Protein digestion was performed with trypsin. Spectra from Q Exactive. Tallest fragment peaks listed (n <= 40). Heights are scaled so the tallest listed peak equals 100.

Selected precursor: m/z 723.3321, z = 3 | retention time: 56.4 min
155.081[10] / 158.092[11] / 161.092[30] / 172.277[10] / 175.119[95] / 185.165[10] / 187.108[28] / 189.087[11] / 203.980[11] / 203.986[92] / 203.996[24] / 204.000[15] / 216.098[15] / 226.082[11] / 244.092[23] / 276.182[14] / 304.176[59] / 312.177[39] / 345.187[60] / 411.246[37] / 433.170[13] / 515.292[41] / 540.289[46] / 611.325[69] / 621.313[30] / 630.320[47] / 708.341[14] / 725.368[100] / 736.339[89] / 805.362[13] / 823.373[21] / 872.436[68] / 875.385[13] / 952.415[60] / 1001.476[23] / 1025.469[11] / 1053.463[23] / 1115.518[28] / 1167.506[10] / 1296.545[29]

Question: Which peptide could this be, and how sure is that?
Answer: RFPGYDSETNEFNAEVHR - confident

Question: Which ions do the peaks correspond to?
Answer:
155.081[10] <internal PG> / 158.092[11] <y1-NH3> / 161.092[30] <n/a> / 172.277[10] <n/a> / 175.119[95] <y1> / 185.165[10] <n/a> / 187.108[28] <n/a> / 189.087[11] <n/a> / 203.980[11] <n/a> / 203.986[92] <n/a> / 203.996[24] <n/a> / 204.000[15] <n/a> / 216.098[15] <internal TN> / 226.082[11] <internal NE-H2O> / 244.092[23] <internal NE> / 276.182[14] <a2> / 304.176[59] <b2> / 312.177[39] <y2> / 345.187[60] <n/a> / 411.246[37] <y3> / 433.170[13] <internal PGYD> / 515.292[41] <n/a> / 540.289[46] <y4> / 611.325[69] <y5> / 621.313[30] <b5> / 630.320[47] <n/a> / 708.341[14] <y6-NH3> / 725.368[100] <y6> / 736.339[89] <b6> / 805.362[13] <b7-H2O> / 823.373[21] <b7> / 872.436[68] <y7> / 875.385[13] <n/a> / 952.415[60] <b8> / 1001.476[23] <y8> / 1025.469[11] <a9> / 1053.463[23] <b9> / 1115.518[28] <y9> / 1167.506[10] <b10> / 1296.545[29] <b11>

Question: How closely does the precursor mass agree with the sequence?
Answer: The expected m/z is 723.3312, making the error +1.2 ppm.